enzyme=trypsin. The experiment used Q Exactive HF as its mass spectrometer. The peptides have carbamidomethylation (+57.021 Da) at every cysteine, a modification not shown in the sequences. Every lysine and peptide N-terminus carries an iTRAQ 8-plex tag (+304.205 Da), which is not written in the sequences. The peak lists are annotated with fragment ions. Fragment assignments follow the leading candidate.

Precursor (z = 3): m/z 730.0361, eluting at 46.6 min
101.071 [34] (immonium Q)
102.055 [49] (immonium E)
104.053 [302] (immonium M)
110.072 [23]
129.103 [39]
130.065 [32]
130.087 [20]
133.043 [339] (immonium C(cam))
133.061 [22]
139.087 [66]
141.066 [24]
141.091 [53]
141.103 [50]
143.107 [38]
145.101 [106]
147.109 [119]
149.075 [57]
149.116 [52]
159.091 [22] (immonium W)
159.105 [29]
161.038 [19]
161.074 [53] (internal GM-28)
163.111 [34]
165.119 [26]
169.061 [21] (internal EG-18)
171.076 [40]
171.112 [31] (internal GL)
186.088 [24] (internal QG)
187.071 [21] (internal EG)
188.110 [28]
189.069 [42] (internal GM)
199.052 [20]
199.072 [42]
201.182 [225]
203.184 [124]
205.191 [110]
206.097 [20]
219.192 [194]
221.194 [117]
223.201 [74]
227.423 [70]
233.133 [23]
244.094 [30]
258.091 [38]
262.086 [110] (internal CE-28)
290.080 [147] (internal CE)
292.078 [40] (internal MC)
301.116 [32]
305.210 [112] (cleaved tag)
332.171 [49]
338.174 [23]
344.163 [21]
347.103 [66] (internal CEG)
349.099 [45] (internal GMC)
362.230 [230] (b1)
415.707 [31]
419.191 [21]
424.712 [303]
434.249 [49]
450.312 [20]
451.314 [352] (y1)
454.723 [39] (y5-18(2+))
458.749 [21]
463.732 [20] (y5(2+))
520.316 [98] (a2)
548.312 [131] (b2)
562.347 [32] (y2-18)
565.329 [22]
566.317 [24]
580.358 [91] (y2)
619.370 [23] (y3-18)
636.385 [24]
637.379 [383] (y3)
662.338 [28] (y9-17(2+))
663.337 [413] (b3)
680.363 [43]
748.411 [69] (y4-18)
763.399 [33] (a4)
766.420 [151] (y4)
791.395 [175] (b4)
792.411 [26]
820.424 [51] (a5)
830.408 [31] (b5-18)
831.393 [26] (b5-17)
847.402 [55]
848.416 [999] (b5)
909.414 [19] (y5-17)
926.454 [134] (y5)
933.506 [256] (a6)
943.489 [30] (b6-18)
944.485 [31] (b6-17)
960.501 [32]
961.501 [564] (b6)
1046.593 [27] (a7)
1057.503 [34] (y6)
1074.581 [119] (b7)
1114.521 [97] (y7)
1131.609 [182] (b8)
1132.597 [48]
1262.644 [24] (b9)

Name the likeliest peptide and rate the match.
GWDQGLLGMCEGEK
Confidence: 99%